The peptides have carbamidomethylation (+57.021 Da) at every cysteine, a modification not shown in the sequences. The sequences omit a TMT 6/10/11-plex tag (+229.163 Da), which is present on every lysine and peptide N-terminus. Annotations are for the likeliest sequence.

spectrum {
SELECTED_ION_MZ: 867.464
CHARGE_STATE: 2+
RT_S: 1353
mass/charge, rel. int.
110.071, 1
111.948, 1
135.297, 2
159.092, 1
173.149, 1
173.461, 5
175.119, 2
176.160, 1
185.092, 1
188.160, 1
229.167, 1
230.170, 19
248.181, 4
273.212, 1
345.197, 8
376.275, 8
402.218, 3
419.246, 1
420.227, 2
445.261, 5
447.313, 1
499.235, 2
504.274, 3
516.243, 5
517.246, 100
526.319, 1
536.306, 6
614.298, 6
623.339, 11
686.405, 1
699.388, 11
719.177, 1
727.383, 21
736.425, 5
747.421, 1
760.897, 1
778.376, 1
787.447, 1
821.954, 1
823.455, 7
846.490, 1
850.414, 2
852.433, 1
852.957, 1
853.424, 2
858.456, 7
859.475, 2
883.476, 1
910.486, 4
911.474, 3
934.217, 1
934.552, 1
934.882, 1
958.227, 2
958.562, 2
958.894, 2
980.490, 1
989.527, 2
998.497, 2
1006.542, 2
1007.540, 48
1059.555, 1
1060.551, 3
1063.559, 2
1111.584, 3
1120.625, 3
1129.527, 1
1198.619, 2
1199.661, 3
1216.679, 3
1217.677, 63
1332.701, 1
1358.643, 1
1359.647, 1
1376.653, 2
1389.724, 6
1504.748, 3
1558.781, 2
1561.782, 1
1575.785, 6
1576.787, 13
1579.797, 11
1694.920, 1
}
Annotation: 376.275 = y1 +K; 536.306 = y2 +C; 623.339 = y3 +S; 736.425 = y4 +L; 823.455 = y5 +S; 910.486 = y6 +S; 1007.540 = y7 +P; 504.274 = y7++; 1120.625 = y8 +L; 1217.677 = y9 +P; 1332.701 = y10 +D; 1389.724 = y11 +G; 345.197 = b1 +D; 402.218 = b2 +G; 517.246 = b3 +D; 614.298 = b4 +P; 727.383 = b5 +L; 911.474 = b7 +PS; 998.497 = b8 +S; 1111.584 = b9 +L; 1198.619 = b10 +S; 1358.643 = b11 +C; 989.527 = y7-H2O; 1199.661 = y9-H2O; 499.235 = b3-H2O; 980.490 = b8-H2O; 699.388 = a5; 883.476 = a7; 858.456 = precursor-H2O++; 185.092 = internal PS; 230.170 = tag ion; 1359.647 = b11 iso1
Peptide call: DGDPLPSSLSCK - 0.99
Modifications: only the fixed ones
Theoretical neutral mass: 1732.9071 Da
Intensity explained: 76%
Cleavages seen: 11 of 11
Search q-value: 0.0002
Protein match: Diphosphomevalonate decarboxylase (MVD, P53602)
Neutral mass: 1732.913 Da

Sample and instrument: In terms of species, the sample is from Homo sapiens. Recorded for this sample: material: sperm from semen; clinical group: normal. Proteins were cut into peptides with trypsin. Mass spectrometer: Orbitrap Fusion. Fragmentation method: HCD.